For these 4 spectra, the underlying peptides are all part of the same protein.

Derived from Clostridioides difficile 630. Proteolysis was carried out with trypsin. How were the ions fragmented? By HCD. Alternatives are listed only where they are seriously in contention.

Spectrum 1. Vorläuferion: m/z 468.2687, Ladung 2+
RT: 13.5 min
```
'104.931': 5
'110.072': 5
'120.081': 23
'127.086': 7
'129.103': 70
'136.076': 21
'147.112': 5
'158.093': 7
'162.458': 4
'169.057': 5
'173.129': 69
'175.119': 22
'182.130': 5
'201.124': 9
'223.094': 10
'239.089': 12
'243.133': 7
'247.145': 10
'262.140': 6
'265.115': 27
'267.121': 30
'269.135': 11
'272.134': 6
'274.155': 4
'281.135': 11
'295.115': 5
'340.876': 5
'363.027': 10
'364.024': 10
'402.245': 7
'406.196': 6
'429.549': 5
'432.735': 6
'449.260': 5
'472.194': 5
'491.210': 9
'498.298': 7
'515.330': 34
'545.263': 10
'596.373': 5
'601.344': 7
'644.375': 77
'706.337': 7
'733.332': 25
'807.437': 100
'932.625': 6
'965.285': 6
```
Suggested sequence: KYELINR
Posterior probability: 0.99
Annotation: 136.08 [immonium Y], 158.09 [y1-NH3], 175.12 [y1], 272.13 [y2-NH3], 274.16 [b2-H2O], 402.25 [y3], 406.20 [YEL internal], 498.30 [y4-NH3], 515.33 [y4], 644.38 [y5], 807.44 [y6]

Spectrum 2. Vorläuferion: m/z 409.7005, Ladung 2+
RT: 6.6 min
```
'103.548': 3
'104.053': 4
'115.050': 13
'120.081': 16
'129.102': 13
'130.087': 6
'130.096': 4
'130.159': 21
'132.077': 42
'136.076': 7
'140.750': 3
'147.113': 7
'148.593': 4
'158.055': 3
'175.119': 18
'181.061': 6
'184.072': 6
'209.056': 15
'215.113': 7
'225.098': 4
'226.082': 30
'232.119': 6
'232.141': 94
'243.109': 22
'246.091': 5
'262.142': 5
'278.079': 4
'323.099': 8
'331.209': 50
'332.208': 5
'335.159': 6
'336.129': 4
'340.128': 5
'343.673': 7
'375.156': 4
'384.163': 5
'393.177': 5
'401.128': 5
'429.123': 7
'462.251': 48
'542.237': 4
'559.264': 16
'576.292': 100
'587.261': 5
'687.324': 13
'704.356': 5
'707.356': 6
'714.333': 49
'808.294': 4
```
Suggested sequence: NQNMVGR
Posterior probability: 0.99
Annotation: 104.05 [immonium M], 175.12 [y1], 215.11 [a2], 225.10 [b2-H2O], 226.08 [b2-NH3], 232.14 [y2], 243.11 [b2], 246.09 [NM internal], 331.21 [y3], 340.13 [b3-NH3], 462.25 [y4], 559.26 [y5-NH3], 576.29 [y5], 587.26 [b5], 687.32 [y6-NH3], 704.36 [y6]

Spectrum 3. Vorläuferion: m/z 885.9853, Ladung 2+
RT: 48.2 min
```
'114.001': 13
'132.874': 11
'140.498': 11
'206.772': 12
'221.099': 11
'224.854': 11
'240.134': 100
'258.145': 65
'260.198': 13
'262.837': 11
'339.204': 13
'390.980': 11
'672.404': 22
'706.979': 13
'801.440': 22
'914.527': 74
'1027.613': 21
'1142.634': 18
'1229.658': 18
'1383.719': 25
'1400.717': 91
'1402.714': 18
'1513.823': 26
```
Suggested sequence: ASVLGNSDIIENGQLIK
Posterior probability: 0.99
Annotation: 240.13 [b3-H2O], 258.15 [b3], 260.20 [y2], 672.40 [y6], 801.44 [y7], 914.53 [y8], 1027.61 [y9], 1142.63 [y10], 1229.66 [y11], 1383.72 [y13-NH3], 1400.72 [y13], 1513.82 [y14]

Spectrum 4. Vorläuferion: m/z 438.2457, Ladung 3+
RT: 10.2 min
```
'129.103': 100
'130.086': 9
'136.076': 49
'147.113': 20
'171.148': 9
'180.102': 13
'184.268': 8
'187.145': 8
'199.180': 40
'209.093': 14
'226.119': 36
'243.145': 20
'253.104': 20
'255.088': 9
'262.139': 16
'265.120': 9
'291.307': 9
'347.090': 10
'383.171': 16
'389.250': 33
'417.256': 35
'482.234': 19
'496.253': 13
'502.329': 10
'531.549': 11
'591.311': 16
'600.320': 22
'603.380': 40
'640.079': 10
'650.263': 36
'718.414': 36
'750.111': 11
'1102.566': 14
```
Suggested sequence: IPNGNVDTINKK
Posterior probability: 0.99
Annotation: 129.10 [y1-H2O], 130.09 [y1-NH3], 147.11 [y1], 389.25 [y3], 482.23 [PNGNV internal], 496.25 [b5], 502.33 [y4], 591.31 [y11-H2O++], 600.32 [y11++], 603.38 [y5], 718.41 [y6], 1102.57 [y10]

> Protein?
Membrane protein (CD630_00300, Q18CB5).

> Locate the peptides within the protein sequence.
ASVLGNSDIIENGQLIK (157-173), IPNGNVDTINKK (188-199), NQNMVGR (338-344), KYELINR (345-351).

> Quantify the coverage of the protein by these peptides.
The covered part amounts to 43 of 725 residues (6%).